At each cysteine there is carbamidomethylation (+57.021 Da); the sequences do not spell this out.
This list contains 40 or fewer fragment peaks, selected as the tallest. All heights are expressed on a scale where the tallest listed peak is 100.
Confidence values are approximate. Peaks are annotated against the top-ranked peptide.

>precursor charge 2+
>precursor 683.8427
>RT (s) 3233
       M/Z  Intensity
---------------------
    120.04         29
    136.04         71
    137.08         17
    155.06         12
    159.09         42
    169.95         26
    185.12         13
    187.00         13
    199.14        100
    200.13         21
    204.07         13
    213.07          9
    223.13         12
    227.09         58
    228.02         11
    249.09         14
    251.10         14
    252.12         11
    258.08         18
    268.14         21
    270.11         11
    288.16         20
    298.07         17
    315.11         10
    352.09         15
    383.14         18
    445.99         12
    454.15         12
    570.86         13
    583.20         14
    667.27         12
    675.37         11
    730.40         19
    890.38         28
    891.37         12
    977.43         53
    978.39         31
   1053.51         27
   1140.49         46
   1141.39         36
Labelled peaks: 155.06 -> y1; 268.14 -> y2; 383.14 -> y3; 454.15 -> y4; 583.20 -> y5; 730.40 -> y6; 890.38 -> y7; 445.99 -> y7²⁺; 977.43 -> y8; 1140.49 -> y9; 570.86 -> y9²⁺; 227.09 -> b2; 251.10 -> y2-NH3; 199.14 -> a2; 120.04 -> imm. F; 136.04 -> imm. Y; 891.37 -> y7 isotope; 978.39 -> y8 isotope; 1141.39 -> y9 isotope
Best match: LLYSCFEADLK[Label:13C(6)15N(2)], probability 99%
Modifications: a heavy SILAC label on K11
Formula: C56[13C]6H95N11[15N]2O19S
Calculated mass: 1365.6730 Da
Matched intensity: 63%
Bond coverage: 9 of 10
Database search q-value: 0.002
Measured neutral mass: 1365.671 Da

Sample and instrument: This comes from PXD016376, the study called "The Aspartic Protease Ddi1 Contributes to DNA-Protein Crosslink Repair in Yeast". Organism: Saccharomyces cerevisiae. Sample conditions: material: chromatin fraction. Digested with trypsin. MS instrument: Orbitrap Fusion | fragmentation: HCD. Low-resolution MS/MS; allow 0.5 m/z on fragment masses.